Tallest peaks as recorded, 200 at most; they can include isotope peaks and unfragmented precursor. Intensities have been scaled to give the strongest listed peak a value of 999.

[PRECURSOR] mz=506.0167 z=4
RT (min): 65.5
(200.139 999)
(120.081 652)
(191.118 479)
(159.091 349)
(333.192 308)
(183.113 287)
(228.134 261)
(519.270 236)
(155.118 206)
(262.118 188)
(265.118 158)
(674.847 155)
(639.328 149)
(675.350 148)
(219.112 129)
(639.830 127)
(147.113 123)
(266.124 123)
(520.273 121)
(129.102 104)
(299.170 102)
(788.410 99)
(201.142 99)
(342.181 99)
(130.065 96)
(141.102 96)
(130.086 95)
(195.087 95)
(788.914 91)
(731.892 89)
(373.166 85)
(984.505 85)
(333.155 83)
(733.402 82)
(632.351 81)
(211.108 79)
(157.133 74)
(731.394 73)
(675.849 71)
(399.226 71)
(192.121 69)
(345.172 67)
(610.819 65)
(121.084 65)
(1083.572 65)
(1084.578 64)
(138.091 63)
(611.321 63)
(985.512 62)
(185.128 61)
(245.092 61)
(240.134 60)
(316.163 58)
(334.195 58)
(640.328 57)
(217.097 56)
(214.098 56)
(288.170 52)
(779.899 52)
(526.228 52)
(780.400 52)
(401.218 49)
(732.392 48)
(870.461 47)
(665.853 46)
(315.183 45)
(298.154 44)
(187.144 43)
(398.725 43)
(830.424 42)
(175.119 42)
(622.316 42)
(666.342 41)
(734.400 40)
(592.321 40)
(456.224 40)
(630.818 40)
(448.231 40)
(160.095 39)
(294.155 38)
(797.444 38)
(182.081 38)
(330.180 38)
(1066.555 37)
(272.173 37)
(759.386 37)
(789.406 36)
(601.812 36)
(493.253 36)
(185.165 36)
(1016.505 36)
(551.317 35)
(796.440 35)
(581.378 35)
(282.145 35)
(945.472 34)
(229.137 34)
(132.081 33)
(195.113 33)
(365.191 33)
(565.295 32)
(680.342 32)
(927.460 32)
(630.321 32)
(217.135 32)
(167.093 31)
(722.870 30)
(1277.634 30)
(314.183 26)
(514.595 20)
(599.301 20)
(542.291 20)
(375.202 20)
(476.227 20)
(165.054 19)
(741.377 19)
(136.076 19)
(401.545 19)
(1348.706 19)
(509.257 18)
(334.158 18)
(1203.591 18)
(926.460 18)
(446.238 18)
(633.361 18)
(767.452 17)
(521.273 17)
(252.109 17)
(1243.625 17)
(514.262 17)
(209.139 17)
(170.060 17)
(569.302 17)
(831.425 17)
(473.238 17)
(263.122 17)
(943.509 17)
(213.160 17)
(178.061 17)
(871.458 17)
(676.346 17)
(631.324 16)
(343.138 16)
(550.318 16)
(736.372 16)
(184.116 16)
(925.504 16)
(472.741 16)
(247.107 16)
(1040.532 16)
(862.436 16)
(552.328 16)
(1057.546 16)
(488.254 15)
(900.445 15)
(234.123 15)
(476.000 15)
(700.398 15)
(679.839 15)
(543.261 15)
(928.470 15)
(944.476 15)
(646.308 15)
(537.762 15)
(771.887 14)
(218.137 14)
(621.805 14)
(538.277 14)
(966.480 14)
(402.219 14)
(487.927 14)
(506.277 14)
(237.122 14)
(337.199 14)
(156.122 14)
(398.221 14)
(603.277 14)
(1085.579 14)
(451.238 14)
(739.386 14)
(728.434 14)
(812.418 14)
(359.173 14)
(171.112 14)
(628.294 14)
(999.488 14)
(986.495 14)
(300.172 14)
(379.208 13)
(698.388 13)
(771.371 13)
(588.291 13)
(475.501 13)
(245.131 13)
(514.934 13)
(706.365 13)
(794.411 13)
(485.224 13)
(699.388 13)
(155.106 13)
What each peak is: 147.113 (y1 +K); 333.192 (y2 +W); 519.270 (y3 +W); 632.351 (y4 +I); 733.402 (y5 +T); 870.461 (y6 +H); 984.505 (y7 +N); 1083.572 (y8 +V); 542.291 (y8^2+); 610.819 (y9^2+ +H); 639.328 (y10^2+ +G); 674.847 (y11^2+ +A); 731.394 (y12^2+ +L); 487.927 (y12^3+); 788.410 (y13^2+ +N); 228.134 (b2 +NL); 299.170 (b3 +A); 446.238 (b4 +F); 129.102 (y1-18); 130.086 (y1-17); 315.183 (y2-18); 316.163 (y2-17); 1066.555 (y8-17); 1203.591 (y9-17); 601.812 (y9-18^2+); 630.321 (y10-18^2+); 630.818 (y10-17^2+); 666.342 (y11-17^2+); 722.870 (y12-17^2+); 779.899 (y13-17^2+); 211.108 (b2-17); 282.145 (b3-17); 543.261 (b5-17); 200.139 (a2); 157.133 (int LA-28); 167.093 (int GH-28); 185.128 (int LA); 191.118 (int AF-28); 195.087 (int GH); 219.112 (int AF); 234.123 (int FN-28); 252.109 (int NH); 262.118 (int FN); 266.124 (int AGH); 272.173 (int IW-28); 294.155 (int GHV); 300.172 (int IW); 333.155 (int AFN); 345.172 (int WW-28); 365.191 (int AGHV); 373.166 (int WW); 375.202 (int FNL); 379.208 (int LAGH); 401.218 (int TIW); 538.277 (int HTIW); 120.081 (imm. F); 159.091 (imm. W); 121.084 (imm. F isotope); 160.095 (imm. W isotope); 192.121 (int AF-28 isotope); 201.142 (a2 isotope); 229.137 (b2 isotope); 263.122 (int FN isotope); 334.158 (int AFN isotope); 334.195 (y2 isotope); 402.219 (int TIW isotope); 488.254 (y12^3+ isotope); 520.273 (y3 isotope); 521.273 (y3 2nd isotope); 611.321 (y9^2+ isotope); 631.324 (y10-17^2+ isotope); 633.361 (y4 isotope); 639.830 (y10^2+ isotope); 640.328 (y10^2+ 2nd isotope); 675.350 (y11^2+ isotope); 675.849 (y11^2+ 2nd isotope); 676.346 (y11^2+ 3rd isotope); 731.892 (y12^2+ isotope); 732.392 (y12^2+ 2nd isotope); 734.400 (y5 isotope); 780.400 (y13-17^2+ isotope); 788.914 (y13^2+ isotope); 789.406 (y13^2+ 2nd isotope); 871.458 (y6 isotope); 985.512 (y7 isotope); 1084.578 (y8 isotope); 1085.579 (y8 2nd isotope)
Match: NLAFNLAGHVNHTIWWK, 0.99
Share of listed intensity explained: 69%
Backbone bonds with an ion: 15 of 16
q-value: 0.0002
Measured neutral mass: 2020.038 Da

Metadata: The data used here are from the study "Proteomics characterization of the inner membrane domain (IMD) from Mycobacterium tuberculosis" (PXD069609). Sample organism: Mycobacterium tuberculosis TBR27. Conditions of this sample: material: inner membrane domain fraction; medium: Middlebrook 7H9 with OADC. The peptides come from proteins digested with trypsin. Instrument = Q Exactive.